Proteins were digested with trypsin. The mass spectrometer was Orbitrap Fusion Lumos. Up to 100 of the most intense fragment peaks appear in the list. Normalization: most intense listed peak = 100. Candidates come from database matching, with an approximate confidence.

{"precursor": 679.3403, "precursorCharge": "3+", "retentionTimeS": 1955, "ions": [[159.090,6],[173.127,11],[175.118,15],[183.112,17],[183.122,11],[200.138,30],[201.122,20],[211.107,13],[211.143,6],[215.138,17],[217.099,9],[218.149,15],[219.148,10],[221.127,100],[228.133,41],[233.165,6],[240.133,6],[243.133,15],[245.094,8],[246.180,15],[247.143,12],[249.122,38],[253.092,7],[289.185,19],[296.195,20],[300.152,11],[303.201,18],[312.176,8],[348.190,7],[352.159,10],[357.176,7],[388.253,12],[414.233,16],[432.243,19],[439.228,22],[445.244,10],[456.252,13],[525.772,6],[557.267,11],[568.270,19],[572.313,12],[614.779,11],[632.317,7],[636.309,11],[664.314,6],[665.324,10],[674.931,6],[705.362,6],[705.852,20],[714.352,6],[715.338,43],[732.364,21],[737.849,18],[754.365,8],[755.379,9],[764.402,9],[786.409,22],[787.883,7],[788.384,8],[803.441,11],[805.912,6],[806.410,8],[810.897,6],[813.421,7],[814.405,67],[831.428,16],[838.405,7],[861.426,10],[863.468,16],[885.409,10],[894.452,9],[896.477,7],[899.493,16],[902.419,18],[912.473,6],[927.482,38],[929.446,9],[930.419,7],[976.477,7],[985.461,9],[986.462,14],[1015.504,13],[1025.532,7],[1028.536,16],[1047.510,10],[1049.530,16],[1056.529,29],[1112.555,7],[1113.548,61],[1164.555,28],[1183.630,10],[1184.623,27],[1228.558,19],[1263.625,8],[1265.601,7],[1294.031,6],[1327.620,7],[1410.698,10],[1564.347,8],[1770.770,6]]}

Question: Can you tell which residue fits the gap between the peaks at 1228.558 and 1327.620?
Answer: Observed difference: 99.062. Matching residue: valine (V). Residue mass: 99.068.

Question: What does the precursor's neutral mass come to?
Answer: Multiplying (m/z − 1.00728) by 3 gives a neutral mass of 2034.999 Da.

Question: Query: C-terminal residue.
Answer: The residue is arginine (R).

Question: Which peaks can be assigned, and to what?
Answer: y1 (175.118), y5 (636.309), y6 (764.402), y7 (927.482), y9 (1113.548), y9++ (557.267), y10 (1228.558), y10++ (614.779), y11 (1327.620), y11++ (664.314), y12++ (737.849), y15++ (894.452), b2 (249.122), y5-CH4SO (572.313), y7-CH4SO (863.468), y9-CH4SO (1049.530), y10-CH4SO (1164.555), y11-CH4SO (1263.625), y11-CH4SO++ (632.317), y12-CH4SO (1410.698), y12-CH4SO++ (705.852), b4-H2O (445.244), a2 (221.127), internal TVF (348.190)

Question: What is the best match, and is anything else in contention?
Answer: TFLTVFVDGEYKGEM[Oxidation]KR (very high, 99%)

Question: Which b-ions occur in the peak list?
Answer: b2.

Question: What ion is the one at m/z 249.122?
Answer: The signal at m/z 249.122 is annotated b2: the first 2 residues (TF), charge 1+.

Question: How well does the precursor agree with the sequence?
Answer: Referenced to the computed m/z of 679.3434, the error is -4.6 ppm.